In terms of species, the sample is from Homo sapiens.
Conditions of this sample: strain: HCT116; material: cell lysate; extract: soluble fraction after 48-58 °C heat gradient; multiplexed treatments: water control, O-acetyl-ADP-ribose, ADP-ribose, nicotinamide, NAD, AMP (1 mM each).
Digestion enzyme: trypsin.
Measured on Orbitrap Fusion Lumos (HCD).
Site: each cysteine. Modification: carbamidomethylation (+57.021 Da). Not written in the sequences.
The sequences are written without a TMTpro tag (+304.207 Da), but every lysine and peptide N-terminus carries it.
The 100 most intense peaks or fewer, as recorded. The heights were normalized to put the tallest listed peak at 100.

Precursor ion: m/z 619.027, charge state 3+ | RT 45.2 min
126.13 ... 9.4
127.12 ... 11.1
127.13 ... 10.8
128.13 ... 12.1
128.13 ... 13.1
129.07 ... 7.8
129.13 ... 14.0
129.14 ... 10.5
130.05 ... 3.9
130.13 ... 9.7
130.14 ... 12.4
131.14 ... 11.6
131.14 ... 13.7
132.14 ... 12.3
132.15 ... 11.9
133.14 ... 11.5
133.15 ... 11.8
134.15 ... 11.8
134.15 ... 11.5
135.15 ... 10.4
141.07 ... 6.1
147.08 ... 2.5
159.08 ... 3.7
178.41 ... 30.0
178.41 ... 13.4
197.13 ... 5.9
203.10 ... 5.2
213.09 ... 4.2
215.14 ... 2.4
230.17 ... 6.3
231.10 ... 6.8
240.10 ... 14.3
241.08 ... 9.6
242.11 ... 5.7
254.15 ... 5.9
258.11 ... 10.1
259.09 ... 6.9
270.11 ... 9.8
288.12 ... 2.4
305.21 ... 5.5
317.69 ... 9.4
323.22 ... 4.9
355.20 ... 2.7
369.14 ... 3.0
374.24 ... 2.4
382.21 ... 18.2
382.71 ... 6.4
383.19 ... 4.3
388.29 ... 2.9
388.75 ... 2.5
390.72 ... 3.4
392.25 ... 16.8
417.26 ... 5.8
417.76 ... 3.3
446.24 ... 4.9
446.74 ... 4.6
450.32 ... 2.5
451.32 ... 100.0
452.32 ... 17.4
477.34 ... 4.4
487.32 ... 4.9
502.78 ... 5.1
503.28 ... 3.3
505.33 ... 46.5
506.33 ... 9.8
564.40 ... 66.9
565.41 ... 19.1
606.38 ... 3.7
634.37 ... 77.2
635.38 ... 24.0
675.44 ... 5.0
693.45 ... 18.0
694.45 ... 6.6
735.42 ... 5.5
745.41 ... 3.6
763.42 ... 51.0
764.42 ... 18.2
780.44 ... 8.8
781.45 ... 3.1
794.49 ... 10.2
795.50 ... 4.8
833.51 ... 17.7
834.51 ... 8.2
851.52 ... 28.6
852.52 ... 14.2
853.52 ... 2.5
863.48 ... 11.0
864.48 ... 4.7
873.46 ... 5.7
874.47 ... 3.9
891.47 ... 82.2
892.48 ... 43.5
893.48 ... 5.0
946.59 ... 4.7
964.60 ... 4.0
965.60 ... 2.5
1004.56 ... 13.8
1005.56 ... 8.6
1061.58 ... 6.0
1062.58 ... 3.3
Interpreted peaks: y1 +K 451.32, y2 +I 564.40, y3 +E 693.45, y4 +T 794.49, y5 +G 851.52, y6 +L 964.60, b1 +S 392.25, b2 +I 505.33, b3 +E 634.37, b4 +E 763.42, b5 +Q 891.47, b6 +L 1004.56, b7 +G 1061.58, y3-H2O 675.44, y4-H2O^2+ 388.75, y5-H2O 833.51, y5-H2O^2+ 417.26, y6-H2O 946.59, b2-H2O 487.32, b4-H2O 745.41, b5-H2O 873.46, a2 477.34, a3 606.38, a4 735.42, a5 863.48, internal GT-H2O 141.07, internal GT 159.08, internal TE-CO 203.10, internal TE-H2O 213.09, internal TE 231.10, internal EQ-H2O 240.10, internal EE-H2O 241.08, internal EQ 258.11, internal EE 259.09, internal GTE-H2O 270.11, internal GTE 288.12, tag ion 305.21, reporter 126.13, reporter 127.12, reporter 127.13, reporter 128.13, reporter 128.13, reporter 129.13, reporter 129.14, reporter 130.13, reporter 130.14, reporter 131.14, reporter 131.14, reporter 132.14, reporter 132.15, reporter 133.14, reporter 133.15, reporter 134.15, reporter 134.15, reporter 135.15, y5-H2O^2+ isotope 417.76, y1 isotope 452.32, b2 isotope 506.33, y2 isotope 565.41, b3 isotope 635.38, y3 isotope 694.45, b4 isotope 764.42, y4 isotope 795.50, y5-H2O isotope 834.51, y5 isotope 852.52, y5 2nd isotope 853.52, a5 isotope 864.48, b5-H2O isotope 874.47, b5 isotope 892.48, b5 2nd isotope 893.48, y6 isotope 965.60, b6 isotope 1005.56, b7 isotope 1062.58
Hits:
1. SIEEQLGTEIK | 99%
Modifications: only the fixed ones
Bonds covered: 10 of 10
Protein: Probable ATP-dependent RNA helicase DDX6 (DDX6, P26196)
Measured neutral mass: 1854.059 Da